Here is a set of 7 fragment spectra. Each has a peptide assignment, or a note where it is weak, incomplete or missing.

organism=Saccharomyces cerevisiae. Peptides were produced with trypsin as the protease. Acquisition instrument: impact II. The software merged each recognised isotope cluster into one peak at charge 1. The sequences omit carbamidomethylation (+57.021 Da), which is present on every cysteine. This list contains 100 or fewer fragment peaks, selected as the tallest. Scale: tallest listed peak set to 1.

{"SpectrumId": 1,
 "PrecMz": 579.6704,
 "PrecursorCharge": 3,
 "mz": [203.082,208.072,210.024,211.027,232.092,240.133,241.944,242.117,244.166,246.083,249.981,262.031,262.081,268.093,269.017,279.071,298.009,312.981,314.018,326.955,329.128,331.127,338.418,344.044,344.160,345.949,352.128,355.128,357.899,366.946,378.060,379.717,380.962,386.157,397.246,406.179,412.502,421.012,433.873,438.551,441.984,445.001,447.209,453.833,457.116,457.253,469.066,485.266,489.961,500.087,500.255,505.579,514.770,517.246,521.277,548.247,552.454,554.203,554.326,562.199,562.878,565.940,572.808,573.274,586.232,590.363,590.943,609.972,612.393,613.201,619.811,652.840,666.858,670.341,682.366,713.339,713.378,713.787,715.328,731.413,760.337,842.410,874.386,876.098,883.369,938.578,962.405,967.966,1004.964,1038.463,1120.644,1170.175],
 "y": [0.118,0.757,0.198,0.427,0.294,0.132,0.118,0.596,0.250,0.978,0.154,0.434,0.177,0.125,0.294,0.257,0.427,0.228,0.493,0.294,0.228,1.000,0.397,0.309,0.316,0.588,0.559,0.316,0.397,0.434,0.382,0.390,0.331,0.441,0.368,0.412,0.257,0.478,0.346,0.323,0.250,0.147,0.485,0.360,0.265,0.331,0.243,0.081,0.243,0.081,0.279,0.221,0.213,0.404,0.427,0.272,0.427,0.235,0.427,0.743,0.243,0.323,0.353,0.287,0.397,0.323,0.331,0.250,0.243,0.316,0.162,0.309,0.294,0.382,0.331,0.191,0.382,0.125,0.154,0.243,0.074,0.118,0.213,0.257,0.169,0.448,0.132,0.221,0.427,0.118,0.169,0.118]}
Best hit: unassigned
Neutral mass: 1735.989 Da

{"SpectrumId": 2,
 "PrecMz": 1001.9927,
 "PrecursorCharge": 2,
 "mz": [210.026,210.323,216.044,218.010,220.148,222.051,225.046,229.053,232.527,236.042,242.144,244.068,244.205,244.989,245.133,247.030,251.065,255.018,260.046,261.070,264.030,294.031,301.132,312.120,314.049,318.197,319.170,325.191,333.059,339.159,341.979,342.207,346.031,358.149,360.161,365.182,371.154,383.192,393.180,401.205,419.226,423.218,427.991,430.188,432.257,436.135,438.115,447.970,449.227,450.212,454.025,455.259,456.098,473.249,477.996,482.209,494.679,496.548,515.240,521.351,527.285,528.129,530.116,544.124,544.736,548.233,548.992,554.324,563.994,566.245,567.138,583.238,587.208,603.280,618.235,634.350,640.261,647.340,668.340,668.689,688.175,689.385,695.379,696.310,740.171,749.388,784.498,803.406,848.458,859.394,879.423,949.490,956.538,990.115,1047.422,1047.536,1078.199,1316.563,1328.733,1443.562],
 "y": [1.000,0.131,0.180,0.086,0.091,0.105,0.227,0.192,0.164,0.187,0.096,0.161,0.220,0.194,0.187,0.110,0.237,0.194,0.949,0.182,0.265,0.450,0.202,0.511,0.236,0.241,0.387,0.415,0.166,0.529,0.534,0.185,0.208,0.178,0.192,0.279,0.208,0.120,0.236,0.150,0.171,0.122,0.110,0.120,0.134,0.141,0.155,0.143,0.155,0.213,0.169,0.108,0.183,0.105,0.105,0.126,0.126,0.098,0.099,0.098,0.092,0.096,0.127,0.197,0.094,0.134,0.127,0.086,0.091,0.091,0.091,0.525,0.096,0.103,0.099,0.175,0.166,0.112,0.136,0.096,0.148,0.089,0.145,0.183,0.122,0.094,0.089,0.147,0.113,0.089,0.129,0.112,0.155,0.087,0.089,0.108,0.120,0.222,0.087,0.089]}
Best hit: [Gln->pyro-Glu]-QAEVGDILNMTDVTTLGSR
Reliability: very likely
Modified residues: cyclisation to pyroglutamate on the N-terminus; Neutral mass: 2001.971 Da
Identified fragments:
312.120 b3
319.170 y3
393.180 b4-H2O
432.257 y4
583.238 b6
634.350 y6
696.310 b7
848.458 y8
949.490 y9

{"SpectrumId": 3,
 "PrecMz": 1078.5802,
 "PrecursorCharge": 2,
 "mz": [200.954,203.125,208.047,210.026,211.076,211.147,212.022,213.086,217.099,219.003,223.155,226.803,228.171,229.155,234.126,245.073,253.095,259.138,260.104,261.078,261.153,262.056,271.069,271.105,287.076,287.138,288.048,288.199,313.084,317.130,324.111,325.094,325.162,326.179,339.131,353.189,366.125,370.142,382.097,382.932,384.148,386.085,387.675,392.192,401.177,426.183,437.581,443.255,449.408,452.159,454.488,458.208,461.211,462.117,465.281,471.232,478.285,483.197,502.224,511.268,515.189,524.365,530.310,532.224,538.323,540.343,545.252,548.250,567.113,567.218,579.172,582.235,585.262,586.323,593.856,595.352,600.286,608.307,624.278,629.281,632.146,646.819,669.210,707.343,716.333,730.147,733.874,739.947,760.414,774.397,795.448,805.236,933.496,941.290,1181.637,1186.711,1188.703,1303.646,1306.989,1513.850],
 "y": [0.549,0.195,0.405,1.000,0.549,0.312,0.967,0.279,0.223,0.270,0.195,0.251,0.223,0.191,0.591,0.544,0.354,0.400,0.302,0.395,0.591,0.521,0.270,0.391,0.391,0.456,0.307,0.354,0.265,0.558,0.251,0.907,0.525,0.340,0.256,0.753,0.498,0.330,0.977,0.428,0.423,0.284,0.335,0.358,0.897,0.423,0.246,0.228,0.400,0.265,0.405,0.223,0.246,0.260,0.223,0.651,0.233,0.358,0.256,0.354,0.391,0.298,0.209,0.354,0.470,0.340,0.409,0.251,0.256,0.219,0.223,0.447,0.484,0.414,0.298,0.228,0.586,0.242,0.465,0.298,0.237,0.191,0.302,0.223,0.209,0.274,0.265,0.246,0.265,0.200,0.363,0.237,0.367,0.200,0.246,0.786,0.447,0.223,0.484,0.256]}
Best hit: NTANMIDPLPLSVVQQFIR
Reliability: very likely
Modified residues: none; Neutral mass: 2155.146 Da
Identified fragments:
259.138 a3
287.138 b3
288.199 y2
384.148 b4-NH3
401.177 b4
515.189 b5-NH3
532.224 b5
593.856 y10 2+
1186.711 y10

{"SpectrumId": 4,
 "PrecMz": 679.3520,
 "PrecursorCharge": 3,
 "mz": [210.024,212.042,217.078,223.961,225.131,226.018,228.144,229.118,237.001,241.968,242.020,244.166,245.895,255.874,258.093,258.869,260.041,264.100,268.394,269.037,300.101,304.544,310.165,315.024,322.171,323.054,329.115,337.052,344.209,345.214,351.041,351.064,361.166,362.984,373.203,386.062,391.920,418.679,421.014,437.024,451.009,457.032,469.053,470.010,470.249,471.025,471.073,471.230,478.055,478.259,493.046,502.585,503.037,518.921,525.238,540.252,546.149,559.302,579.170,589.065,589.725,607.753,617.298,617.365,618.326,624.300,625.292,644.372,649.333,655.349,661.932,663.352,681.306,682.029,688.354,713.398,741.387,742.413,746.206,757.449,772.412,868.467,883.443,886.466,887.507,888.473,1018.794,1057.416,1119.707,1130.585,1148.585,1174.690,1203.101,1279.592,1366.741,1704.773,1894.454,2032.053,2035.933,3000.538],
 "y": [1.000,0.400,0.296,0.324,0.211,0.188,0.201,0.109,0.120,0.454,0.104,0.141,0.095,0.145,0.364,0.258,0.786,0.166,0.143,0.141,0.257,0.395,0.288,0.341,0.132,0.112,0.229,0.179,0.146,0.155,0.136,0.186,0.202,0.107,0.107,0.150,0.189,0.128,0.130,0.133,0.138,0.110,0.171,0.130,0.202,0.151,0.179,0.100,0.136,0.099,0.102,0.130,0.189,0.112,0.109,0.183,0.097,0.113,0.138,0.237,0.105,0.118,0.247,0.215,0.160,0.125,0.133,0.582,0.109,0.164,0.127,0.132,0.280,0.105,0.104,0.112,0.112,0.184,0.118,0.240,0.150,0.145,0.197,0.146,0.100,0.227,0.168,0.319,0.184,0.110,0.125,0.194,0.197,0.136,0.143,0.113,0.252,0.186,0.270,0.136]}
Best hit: SLAPCLVFFDEIDAITPK
Reliability: very likely
Modified residues: only the fixed ones; Neutral mass: 2035.034 Da
Identified fragments:
244.166 y2
345.214 y3
644.372 y6
713.398 a7
741.387 b7
757.449 y7
868.467 y8-H2O
888.473 b8
1130.585 y10-H2O
1148.585 y10
1279.592 b11

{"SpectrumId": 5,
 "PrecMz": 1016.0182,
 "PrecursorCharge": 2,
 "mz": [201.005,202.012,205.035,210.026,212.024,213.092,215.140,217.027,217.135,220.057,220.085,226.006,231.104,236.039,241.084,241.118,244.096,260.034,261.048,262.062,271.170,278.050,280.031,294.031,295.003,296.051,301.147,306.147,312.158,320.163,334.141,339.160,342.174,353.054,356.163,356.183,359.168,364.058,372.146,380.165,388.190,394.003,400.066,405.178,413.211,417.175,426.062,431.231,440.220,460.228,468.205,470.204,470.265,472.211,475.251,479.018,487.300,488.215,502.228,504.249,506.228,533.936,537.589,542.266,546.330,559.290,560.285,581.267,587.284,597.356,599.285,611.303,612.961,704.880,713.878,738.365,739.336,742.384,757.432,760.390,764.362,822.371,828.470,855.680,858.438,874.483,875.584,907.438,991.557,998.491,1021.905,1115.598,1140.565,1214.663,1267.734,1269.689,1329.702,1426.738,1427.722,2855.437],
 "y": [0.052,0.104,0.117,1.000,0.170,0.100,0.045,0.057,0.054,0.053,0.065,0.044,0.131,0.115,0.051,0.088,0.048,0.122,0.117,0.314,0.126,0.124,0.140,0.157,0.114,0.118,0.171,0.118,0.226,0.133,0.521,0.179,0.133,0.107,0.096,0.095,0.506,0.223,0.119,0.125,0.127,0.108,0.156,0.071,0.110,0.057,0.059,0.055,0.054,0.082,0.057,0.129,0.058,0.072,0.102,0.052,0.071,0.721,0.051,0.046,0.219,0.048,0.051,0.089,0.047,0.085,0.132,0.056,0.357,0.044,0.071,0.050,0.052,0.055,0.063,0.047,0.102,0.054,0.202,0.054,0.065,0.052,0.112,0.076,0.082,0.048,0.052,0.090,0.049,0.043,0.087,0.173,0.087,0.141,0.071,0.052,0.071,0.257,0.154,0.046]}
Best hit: EGFATVPDVTWANVGALQR
Reliability: near certain
Modified residues: none; Neutral mass: 2030.022 Da
Identified fragments:
306.147 a3
312.158 internal VPD
320.163 internal FAT
334.141 b3
405.178 b4
487.300 y4
488.215 b5-H2O
502.228 internal DVTW
506.228 b5
587.284 b6-H2O
599.285 internal PDVTW
713.878 y13 2+
757.432 y7
828.470 y8
1115.598 y10
1214.663 y11
1329.702 y12
1426.738 y13

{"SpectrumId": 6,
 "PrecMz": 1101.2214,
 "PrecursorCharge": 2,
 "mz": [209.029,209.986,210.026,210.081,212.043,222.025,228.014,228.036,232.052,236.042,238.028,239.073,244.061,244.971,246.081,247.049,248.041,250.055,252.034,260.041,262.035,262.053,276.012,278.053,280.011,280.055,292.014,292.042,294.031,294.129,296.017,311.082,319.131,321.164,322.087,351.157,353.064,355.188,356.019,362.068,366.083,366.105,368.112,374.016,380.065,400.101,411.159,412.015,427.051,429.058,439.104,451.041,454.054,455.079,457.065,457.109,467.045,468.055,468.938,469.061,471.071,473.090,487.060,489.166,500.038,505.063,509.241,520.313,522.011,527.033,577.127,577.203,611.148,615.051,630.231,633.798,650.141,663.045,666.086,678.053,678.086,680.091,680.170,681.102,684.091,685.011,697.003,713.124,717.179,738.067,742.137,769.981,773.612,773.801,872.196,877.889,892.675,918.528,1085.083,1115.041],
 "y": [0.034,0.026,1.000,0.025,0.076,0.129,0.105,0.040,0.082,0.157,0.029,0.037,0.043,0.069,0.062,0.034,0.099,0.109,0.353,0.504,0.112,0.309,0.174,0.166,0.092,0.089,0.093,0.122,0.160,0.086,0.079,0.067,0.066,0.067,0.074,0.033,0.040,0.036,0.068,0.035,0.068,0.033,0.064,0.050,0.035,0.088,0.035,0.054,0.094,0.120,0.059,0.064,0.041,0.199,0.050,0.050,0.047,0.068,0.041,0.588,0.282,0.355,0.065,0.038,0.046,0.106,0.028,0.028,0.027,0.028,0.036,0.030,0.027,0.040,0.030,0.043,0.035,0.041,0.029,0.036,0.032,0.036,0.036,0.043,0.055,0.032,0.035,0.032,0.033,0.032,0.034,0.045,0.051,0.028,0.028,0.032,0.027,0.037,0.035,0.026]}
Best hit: no reliable match
Neutral mass: 2200.428 Da

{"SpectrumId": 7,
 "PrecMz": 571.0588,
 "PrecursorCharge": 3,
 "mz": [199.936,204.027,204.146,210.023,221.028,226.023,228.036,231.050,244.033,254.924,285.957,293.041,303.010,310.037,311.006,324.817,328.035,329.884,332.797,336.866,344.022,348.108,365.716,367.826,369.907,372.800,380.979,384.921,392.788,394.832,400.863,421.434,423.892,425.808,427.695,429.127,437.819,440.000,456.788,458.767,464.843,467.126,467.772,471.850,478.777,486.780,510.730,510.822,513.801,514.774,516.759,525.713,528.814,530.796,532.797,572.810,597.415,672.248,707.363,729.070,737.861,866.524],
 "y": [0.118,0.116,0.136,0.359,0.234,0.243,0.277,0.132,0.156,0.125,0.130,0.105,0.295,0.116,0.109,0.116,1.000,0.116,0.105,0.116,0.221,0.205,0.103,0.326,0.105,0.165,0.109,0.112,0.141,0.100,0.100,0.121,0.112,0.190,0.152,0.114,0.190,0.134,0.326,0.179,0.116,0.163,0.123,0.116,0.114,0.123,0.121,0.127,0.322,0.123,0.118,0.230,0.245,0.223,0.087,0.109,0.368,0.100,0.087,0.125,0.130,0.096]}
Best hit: unknown
Neutral mass: 1710.155 Da